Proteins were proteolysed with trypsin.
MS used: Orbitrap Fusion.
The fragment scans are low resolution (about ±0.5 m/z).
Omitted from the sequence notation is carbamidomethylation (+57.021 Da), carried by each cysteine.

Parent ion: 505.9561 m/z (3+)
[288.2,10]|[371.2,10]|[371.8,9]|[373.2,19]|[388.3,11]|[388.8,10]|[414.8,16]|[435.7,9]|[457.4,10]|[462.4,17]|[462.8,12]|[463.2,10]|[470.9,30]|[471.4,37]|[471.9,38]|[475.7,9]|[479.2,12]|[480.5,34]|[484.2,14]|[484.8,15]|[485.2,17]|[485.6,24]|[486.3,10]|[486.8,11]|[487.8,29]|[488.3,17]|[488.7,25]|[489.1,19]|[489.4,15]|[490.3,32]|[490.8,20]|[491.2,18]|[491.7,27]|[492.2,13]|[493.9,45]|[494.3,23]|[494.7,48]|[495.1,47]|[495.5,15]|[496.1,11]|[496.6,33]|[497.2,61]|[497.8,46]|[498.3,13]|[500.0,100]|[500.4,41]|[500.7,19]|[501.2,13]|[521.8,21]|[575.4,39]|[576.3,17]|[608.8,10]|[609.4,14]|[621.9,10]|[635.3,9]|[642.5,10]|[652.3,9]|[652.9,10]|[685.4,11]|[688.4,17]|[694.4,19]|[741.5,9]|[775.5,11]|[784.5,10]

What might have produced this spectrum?
AGLRPFVSLTTPEK
Est. probability: 99%
Lower-ranked matches: none

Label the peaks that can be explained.
373.2 = y3+ | 575.4 = y5+ | 688.4 = y6+ | 775.5 = y7+ | 388.3 = y7++ | 694.4 = y12++ | 642.5 = b6+ | 741.5 = b7+ | 371.2 = b7++ | 414.8 = b8++ | 471.4 = b9++ | 521.8 = b10++ | 685.4 = b13++ or y12-H2O++ | 500.0 = parent-H2O+++ | 576.3 = y5+ isotope

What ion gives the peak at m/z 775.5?
Assignment for m/z 775.5: y7+, i.e. the last 7 residues (SLTTPEK), charge 1+.

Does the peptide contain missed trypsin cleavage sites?
Zero.

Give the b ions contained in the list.
b6, b7, b8, b9 and b10.